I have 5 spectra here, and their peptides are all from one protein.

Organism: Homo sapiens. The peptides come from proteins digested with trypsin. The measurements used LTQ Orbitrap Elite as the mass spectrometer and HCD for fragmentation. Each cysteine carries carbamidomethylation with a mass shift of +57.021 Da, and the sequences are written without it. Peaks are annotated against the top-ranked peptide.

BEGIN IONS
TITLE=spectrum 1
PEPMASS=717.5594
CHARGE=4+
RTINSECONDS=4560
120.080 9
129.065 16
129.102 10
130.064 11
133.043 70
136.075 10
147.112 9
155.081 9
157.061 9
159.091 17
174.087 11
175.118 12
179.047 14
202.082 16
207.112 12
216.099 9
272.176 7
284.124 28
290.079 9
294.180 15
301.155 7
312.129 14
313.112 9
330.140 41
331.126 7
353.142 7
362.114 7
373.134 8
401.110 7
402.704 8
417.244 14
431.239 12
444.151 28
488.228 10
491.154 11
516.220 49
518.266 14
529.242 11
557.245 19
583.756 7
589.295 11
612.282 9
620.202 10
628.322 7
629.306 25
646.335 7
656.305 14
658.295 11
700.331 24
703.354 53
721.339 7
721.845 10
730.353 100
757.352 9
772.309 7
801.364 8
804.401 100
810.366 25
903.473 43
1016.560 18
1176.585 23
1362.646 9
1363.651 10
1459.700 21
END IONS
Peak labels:
* 120.08 = immonium F
* 129.10 = y_1-H2O
* 133.04 = immonium C(cam)
* 147.11 = y_1
* 155.08 = int PG
* 159.09 = immonium W
* 174.09 = a_2
* 202.08 = b_2
* 216.10 = int SQ
* 284.12 = int PGE
* 290.08 = int EC
* 294.18 = y_2
* 312.13 = b_3-H2O
* 313.11 = b_3-NH3
* 330.14 = b_3
* 331.13 = int SNE
* 362.11 = int CSN
* 373.13 = int NEE
* 402.70 = y_7²⁺
* 431.24 = y_3
* 444.15 = int ECPG
* 488.23 = a_4
* 491.15 = int CSNE
* 516.22 = b_4
* 518.27 = y_4
* 612.28 = b_5-NH3
* 628.32 = y_5-H2O
* 629.31 = b_5
* 646.34 = y_5
* 656.31 = int PGECLV
* 703.35 = y_6
* 721.34 = y_13-H2O²⁺
* 721.85 = y_13-NH3²⁺
* 730.35 = y_13²⁺
* 772.31 = b_6-NH3
* 801.36 = y_14-H2O²⁺
* 804.40 = y_7
* 810.37 = y_14²⁺
* 903.47 = y_8
* 1016.56 = y_9
* 1176.59 = y_10
* 1362.65 = y_12
* 1363.65 = y_12 isotope
* 1459.70 = y_13
Call: NSQWICSNEECPGECLVTGQSHFK
Estimated confidence: secure

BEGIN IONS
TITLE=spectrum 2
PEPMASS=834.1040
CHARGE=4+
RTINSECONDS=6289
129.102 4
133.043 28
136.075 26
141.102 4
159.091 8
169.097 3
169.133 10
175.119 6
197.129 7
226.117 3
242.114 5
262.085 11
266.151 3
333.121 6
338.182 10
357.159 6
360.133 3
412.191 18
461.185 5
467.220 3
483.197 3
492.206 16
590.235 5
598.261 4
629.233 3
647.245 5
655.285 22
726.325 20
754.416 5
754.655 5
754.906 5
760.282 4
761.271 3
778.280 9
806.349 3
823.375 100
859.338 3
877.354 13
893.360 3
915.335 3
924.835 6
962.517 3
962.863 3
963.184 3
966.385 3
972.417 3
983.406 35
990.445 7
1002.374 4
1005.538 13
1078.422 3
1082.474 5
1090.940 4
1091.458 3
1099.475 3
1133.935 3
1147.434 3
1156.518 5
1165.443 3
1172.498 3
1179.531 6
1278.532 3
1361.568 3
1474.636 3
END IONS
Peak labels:
* 133.04 = immonium C(cam)
* 136.08 = immonium Y
* 141.10 = int PA-CO
* 159.09 = immonium W
* 169.10 = int PA
* 169.13 = int PV-CO
* 175.12 = y_1
* 197.13 = int PV
* 226.12 = int PAG
* 262.09 = b_2
* 333.12 = b_3
* 338.18 = y_2
* 357.16 = int PVC
* 360.13 = int CAQ
* 412.19 = y_7²⁺
* 461.19 = b_4
* 467.22 = y_3
* 483.20 = y_8-H2O²⁺
* 492.21 = y_8²⁺
* 598.26 = y_4
* 629.23 = b_6-H2O
* 647.25 = b_6
* 655.29 = y_5
* 726.33 = y_6
* 760.28 = b_7-H2O
* 761.27 = b_7-NH3
* 778.28 = b_7
* 806.35 = y_7-NH3
* 823.38 = y_7
* 859.34 = b_8-H2O
* 877.35 = b_8
* 966.39 = y_8-NH3
* 972.42 = b_9-H2O
* 983.41 = y_8
* 990.45 = b_9
* 1082.47 = y_9
* 1090.94 = y_19²⁺
* 1172.50 = y_20²⁺
* 1179.53 = y_10
Call: TCAQEGMVLYGWTDHSACSPVCPAGMEYR
Estimated confidence: secure

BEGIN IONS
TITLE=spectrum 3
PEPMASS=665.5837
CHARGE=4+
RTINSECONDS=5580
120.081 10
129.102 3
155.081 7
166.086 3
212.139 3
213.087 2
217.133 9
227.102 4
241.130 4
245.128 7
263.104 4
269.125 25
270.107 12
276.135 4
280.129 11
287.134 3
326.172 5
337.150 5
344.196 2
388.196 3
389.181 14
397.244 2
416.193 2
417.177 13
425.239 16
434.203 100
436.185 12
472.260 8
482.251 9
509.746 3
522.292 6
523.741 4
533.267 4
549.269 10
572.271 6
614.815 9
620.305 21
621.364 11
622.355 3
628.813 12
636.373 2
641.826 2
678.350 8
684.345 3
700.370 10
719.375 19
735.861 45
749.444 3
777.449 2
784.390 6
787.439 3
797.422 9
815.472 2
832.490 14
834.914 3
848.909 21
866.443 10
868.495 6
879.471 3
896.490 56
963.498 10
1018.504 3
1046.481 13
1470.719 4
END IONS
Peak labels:
* 120.08 = immonium F
* 129.10 = y_1-H2O
* 344.20 = int PFV
* 425.24 = int PLVD
* 436.19 = y_3
* 482.25 = y_8²⁺
* 522.29 = int PLVDP
* 523.74 = b_9²⁺
* 549.27 = y_4
* 572.27 = b_10²⁺
* 620.31 = y_5
* 628.81 = b_11²⁺
* 678.35 = b_12²⁺
* 719.38 = y_6
* 735.86 = b_13²⁺
* 784.39 = b_14²⁺
* 848.91 = b_15²⁺
* 866.44 = y_7
* 963.50 = y_8
* 1046.48 = b_9
* 1470.72 = b_13
Call: STSVFARCHPLVDPEPFVALCEK
Estimated confidence: secure

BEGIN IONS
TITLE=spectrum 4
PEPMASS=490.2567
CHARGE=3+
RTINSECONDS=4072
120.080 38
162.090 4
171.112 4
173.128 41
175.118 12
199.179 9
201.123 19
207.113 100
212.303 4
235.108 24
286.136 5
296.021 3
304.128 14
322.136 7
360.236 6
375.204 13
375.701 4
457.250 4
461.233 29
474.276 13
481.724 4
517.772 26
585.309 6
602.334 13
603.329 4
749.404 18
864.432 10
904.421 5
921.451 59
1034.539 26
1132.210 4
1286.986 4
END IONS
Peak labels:
* 120.08 = immonium F
* 171.11 = int IG
* 173.13 = int SI-CO
* 175.12 = y_1
* 201.12 = int SI
* 207.11 = a_2
* 235.11 = b_2
* 286.14 = int IGD
* 304.13 = b_3-H2O
* 322.14 = b_3
* 360.24 = y_3
* 375.20 = y_6²⁺
* 457.25 = y_4-NH3
* 461.23 = y_8²⁺
* 474.28 = y_4
* 517.77 = y_9²⁺
* 585.31 = y_5-NH3
* 602.33 = y_5
* 749.40 = y_6
* 864.43 = y_7
* 904.42 = y_8-NH3
* 921.45 = y_8
* 1034.54 = y_9
Call: SFSIIGDFQNGKR
Estimated confidence: secure

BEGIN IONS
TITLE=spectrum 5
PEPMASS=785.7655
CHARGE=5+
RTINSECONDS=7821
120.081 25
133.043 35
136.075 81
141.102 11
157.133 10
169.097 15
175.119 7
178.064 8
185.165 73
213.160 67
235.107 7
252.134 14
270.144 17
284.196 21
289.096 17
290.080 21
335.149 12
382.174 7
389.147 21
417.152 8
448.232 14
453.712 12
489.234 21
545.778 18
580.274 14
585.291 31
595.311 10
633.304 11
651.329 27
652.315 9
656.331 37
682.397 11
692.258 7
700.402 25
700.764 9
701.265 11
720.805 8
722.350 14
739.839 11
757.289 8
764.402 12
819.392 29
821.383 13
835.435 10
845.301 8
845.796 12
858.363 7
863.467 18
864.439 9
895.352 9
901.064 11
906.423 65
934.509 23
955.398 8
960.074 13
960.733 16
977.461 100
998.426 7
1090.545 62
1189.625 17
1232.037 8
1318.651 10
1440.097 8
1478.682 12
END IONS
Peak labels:
* 120.08 = immonium F
* 133.04 = immonium C(cam)
* 136.08 = immonium Y
* 141.10 = int AP-CO
* 169.10 = int AP
* 175.12 = y_1
* 185.17 = a_2
* 213.16 = b_2
* 235.11 = int YA
* 252.13 = int PAT-H2O
* 270.14 = int PAT
* 284.20 = b_3
* 289.10 = int CQ
* 290.08 = int CE
* 335.15 = y_2
* 382.17 = int FYA
* 389.15 = int VCE
* 417.15 = int CQQ
* 448.23 = y_3
* 453.71 = y_7²⁺
* 489.23 = y_8²⁺
* 545.78 = y_9²⁺
* 580.27 = int PATFY
* 585.29 = y_4
* 595.31 = y_10²⁺
* 656.33 = y_5
* 682.40 = b_7-H2O
* 700.40 = b_7
* 819.39 = y_6
* 863.47 = b_8
* 906.42 = y_7
* 934.51 = b_9
* 960.07 = y_23³⁺
* 977.46 = y_8
* 1090.55 = y_9
* 1318.65 = y_11
* 1478.68 = y_12
Call: VLAPATFYAICQQDSCHQEQVCEVIASYAHLCR
Estimated confidence: secure

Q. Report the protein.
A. von Willebrand factor (VWF, P04275).